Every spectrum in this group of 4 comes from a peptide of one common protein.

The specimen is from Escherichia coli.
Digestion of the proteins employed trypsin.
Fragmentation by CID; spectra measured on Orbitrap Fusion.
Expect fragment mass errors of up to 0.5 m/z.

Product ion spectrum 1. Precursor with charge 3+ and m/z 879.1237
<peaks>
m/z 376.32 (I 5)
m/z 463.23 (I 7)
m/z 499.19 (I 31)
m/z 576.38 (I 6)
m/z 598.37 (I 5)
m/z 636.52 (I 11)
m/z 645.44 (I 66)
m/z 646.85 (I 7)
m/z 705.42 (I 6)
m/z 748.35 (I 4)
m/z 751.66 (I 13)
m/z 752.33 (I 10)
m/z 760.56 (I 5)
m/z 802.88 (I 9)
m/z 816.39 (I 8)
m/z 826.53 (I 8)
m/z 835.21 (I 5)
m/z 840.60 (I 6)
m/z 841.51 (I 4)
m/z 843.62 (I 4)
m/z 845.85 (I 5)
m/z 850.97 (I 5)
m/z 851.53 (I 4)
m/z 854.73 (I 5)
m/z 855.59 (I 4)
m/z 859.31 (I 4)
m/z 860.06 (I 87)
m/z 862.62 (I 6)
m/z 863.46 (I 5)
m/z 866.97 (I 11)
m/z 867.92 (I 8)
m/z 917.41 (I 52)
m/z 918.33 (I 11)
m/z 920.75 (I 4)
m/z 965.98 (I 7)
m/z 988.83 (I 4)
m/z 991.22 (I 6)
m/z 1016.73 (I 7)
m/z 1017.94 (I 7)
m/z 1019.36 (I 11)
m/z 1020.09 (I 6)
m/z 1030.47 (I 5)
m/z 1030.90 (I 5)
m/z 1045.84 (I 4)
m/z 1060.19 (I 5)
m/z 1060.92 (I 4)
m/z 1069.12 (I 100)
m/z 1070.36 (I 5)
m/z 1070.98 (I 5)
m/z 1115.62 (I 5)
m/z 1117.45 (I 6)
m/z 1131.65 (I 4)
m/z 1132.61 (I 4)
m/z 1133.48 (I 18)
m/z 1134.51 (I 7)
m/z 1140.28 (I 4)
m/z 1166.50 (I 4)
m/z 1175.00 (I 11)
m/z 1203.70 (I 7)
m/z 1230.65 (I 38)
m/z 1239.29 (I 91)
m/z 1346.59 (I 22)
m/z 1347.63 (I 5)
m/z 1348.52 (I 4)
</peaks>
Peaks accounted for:
376.32	y1 +K[TMT6plex]
463.23	y2 +S
576.38	y3 +L
705.42	y4 +E
1133.48	y8
645.44	y9++ +R
860.06	y13++
1019.36	y16++ +GFD
1069.12	y17++ +V
1175.00	y19++ +PD
499.19	b3 +[TMT6plex]-GPD
598.37	b4 +V
1346.59	b11
752.33	b12++ +R
965.98	b16++
1030.47	b17++ +E
1115.62	y8-H2O
917.41	b7 or y14++
1134.51	y8 isotope
1347.63	b11 isotope
Putative peptide: [TMT6plex]-GPDVGFDSINDRPMAEELSK[TMT6plex]
Chance of being right: 0.99

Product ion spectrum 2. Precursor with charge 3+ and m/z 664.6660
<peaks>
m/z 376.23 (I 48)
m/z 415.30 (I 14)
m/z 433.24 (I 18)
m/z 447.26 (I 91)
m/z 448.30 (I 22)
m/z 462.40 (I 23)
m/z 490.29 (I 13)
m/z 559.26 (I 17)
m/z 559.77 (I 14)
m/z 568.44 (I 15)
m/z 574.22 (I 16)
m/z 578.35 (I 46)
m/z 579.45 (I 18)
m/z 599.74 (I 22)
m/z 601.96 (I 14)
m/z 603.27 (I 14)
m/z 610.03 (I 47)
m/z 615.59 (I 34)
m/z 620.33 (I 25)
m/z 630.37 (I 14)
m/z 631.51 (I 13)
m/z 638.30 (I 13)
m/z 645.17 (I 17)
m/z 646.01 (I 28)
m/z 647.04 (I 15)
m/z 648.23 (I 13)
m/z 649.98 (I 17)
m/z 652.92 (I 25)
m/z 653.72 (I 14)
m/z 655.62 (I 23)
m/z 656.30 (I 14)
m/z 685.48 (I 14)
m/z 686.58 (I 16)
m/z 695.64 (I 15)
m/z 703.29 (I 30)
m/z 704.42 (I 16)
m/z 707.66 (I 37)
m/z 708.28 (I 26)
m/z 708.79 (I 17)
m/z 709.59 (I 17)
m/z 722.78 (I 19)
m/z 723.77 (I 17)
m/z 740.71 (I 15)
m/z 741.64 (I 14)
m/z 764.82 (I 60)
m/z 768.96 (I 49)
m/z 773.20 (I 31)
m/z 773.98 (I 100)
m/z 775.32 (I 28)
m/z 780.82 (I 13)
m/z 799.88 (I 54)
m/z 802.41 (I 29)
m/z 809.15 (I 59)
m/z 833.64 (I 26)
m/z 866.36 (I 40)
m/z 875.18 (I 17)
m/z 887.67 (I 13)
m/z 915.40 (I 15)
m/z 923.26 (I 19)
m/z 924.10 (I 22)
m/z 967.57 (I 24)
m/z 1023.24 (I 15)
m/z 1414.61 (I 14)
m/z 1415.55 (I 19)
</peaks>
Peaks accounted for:
376.23	y1 +K[TMT6plex]
447.26	y2 +A
578.35	y3 +M
559.26	y7++
610.03	y8++ +T
645.17	y9++ +A
709.59	y10++ +Q
773.98	y11++ +E
887.67	y13++ +NI
703.29	b6
1414.61	b12
707.66	b12++
773.20	b13++ +M
809.15	b14++ +A
799.88	b14-H2O++
448.30	y2 isotope
579.45	y3 isotope
704.42	b6 isotope
Putative peptide: AFNIEQATFNDYMAK[TMT6plex]
Chance of being right: 0.99

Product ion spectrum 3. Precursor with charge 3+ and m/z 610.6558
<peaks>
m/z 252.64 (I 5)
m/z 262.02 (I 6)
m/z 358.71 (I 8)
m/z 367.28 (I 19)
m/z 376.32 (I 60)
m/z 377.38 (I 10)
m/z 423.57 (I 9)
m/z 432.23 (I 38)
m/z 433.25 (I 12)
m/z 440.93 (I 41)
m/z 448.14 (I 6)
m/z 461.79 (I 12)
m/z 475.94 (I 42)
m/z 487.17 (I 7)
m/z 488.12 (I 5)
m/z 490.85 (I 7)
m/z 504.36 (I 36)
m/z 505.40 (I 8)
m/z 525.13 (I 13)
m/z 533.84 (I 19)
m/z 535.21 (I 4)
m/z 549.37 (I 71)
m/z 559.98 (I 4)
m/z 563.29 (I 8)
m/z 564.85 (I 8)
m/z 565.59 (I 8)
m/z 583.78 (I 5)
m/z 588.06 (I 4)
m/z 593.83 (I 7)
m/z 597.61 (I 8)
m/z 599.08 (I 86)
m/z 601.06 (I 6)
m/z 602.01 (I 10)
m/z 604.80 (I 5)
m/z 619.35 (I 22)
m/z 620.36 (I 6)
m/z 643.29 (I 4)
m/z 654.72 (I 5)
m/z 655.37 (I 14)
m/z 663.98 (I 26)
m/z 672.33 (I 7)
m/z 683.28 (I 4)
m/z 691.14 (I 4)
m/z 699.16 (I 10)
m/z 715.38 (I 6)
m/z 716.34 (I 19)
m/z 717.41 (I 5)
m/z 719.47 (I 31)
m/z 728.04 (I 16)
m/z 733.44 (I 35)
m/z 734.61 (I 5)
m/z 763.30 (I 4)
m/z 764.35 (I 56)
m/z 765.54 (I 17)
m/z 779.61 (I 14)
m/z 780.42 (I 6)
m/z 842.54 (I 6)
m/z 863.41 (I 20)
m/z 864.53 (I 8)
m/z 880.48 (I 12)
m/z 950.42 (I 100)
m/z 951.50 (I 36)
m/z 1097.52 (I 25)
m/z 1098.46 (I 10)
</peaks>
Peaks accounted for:
376.32	y1 +K[TMT6plex]
504.36	y2 +Q
252.64	y2++
619.35	y3 +D
733.44	y4 +N
367.28	y4++
880.48	y5 +F
440.93	y5++
533.84	y6++ +W
655.37	y8++ +GW
699.16	y9++ +S
764.35	b5
950.42	b6 +W
475.94	b6++
1097.52	b7 +F
549.37	b7++
663.98	b9++ +ND
728.04	b10++ +Q
715.38	y4-H2O
716.34	y4-NH3
863.41	y5-NH3
377.38	y1 isotope
505.40	y2 isotope
620.36	y3 isotope
717.41	y4-NH3 isotope
734.61	y4 isotope
765.54	b5 isotope
864.53	y5-NH3 isotope
951.50	b6 isotope
1098.46	b7 isotope
Putative peptide: [TMT6plex]-FGSGWWFNDQK[TMT6plex]
Chance of being right: 0.99

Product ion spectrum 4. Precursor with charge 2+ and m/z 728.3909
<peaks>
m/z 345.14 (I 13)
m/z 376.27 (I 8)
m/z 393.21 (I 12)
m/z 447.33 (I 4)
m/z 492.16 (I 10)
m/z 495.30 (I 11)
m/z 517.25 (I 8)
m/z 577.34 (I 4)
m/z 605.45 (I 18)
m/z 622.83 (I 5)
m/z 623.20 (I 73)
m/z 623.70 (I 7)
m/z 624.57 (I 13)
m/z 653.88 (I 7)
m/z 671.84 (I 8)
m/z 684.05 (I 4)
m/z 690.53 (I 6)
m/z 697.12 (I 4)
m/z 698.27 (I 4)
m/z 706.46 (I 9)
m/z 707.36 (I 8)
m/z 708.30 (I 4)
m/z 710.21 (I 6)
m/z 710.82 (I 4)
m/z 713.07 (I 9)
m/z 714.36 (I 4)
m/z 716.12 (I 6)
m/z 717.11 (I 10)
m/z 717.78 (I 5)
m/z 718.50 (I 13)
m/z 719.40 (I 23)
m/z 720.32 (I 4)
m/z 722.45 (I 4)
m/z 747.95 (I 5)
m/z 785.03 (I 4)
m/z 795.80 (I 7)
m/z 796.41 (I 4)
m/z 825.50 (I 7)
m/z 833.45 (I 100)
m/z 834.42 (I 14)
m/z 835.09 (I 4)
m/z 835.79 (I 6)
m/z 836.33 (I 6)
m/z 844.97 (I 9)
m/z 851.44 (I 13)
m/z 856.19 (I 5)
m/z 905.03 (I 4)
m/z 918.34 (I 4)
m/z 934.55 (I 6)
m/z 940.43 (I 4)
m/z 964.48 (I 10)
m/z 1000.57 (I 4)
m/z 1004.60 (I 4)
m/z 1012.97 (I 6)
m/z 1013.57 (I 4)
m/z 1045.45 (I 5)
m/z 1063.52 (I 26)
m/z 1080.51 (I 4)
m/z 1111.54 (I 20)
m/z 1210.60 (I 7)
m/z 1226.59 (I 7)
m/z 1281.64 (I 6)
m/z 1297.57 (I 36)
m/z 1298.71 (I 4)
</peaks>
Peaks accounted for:
393.21	y3 +FAR
623.20	y5 +TE
851.44	y7 +LD
964.48	y8 +L
1111.54	y9 +F
345.14	b1 +[TMT6plex]-D
492.16	b2 +F
605.45	b3 +L
718.50	b4 +L
833.45	b5 +D
934.55	b6 +T
1063.52	b7 +E
1210.60	b8 +F
1281.64	b9 +A
376.27	y3-NH3
1045.45	b7-H2O
577.34	a3
719.40	p-H2O++
Putative peptide: [TMT6plex]-DFLLDTEFAR
Chance of being right: 0.99

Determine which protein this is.
Uronate isomerase (uxaC, Q8XAI7).

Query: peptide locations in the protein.
DFLLDTEFAR (8-17), AFNIEQATFNDYMAK (189-203), GPDVGFDSINDRPMAEELSK (313-332), FGSGWWFNDQK (377-387).

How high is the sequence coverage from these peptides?
12% of the protein: 56 of 470 residues.